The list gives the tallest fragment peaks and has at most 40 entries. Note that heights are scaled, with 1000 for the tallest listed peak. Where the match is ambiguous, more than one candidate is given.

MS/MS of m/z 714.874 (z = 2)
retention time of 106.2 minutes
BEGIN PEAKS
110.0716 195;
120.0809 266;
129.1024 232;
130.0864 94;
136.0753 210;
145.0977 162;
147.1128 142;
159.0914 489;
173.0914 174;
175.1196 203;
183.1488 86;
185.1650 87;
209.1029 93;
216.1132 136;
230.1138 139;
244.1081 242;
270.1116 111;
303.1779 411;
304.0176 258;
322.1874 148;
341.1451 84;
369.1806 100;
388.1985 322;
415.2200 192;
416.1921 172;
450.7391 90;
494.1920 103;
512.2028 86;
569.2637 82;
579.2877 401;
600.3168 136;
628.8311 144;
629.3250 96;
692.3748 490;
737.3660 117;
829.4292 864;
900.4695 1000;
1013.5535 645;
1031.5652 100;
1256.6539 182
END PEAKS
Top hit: TAGWLAHIFEQR - 99%
Mods: none; Monoisotopic mass: 1427.7310 Da; Matched intensity: 80%; Bonds covered: 9 of 11; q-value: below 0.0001; Protein's organism: Helicobacter cinaedi; Order not shown by the fragments: T1-A2, F9-E10
Fragment annotation:
- imm. H, 110.0716
- imm. F, 120.0809
- a2, 145.0977
- imm. W, 159.0914
- b2, 173.0914
- y1, 175.1196
- AH internal, 209.1029
- GW-CO internal, 216.1132
- b3, 230.1138
- GW internal, 244.1081
- y2, 303.1779
- LAH internal, 322.1874
- a4, 388.1985
- y6++, 415.2200
- b4, 416.1921
- y7++, 450.7391
- y4, 579.2877
- b6, 600.3168
- y10++, 628.8311
- y5, 692.3748
- b7, 737.3660
- y6, 829.4292
- y7, 900.4695
- y8, 1013.5535
- y10, 1256.6539

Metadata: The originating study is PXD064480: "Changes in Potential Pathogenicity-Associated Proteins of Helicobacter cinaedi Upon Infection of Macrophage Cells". This one is from Helicobacter cinaedi CCUG 18818 = ATCC BAA-847. The sample: strain: ATCC BAA-847. enzyme=trypsin. Instrument = Q Exactive HF.